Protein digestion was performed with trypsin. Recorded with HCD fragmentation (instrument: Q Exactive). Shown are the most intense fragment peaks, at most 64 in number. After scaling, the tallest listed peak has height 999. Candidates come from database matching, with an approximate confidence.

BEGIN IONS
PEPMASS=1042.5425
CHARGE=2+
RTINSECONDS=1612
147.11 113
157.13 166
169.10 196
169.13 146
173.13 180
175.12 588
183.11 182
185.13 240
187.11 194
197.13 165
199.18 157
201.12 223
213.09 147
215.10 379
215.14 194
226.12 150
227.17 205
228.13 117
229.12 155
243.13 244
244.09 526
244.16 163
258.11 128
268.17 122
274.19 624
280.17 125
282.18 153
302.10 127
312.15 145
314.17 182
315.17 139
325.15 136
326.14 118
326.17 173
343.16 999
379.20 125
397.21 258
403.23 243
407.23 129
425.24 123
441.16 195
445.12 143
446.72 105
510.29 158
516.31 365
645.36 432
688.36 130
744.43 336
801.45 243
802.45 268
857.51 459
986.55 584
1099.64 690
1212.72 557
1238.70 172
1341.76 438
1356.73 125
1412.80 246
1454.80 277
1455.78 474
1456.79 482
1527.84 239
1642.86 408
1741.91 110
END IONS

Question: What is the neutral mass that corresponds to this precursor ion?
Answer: 2083.070 Da, obtained as 2 × (m/z − 1.00728).

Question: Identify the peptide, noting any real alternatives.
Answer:
* VDQVDDAELLELVELEVR	99%

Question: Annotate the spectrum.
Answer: [(343.16, "b3"), (1099.64, "y9"), (274.19, "y2"), (175.12, "y1"), (986.55, "y8"), (1212.72, "y10"), (244.09, "int DQ"), (857.51, "y7"), (1341.76, "y11"), (645.36, "y5"), (1642.86, "y14"), (215.10, "b2"), (516.31, "y4"), (744.43, "y6"), (1412.80, "y12"), (243.13, "int EL"), (403.23, "y3"), (1527.84, "y13"), (201.12, "int VE-28"), (227.17, "int LL"), (187.11, "a2"), (215.14, "int EL-28"), (314.17, "int AEL"), (199.18, "int LL-28"), (229.12, "int VE"), (315.17, "a3"), (325.15, "b3-18"), (302.10, "int DDA"), (326.14, "b3-17"), (228.13, "int QV"), (1741.91, "y15")]

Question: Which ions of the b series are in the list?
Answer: b2 and b3.

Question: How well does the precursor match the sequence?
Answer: The theoretical value, m/z 1042.5415, yields a relative error of +0.9 ppm.

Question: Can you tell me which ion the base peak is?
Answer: Peak at m/z 343.16, assigned b3: the first 3 residues (VDQ), charge 1+.

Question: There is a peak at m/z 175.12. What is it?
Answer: Peak at m/z 175.12, assigned y1: the last residue (R), charge 1+.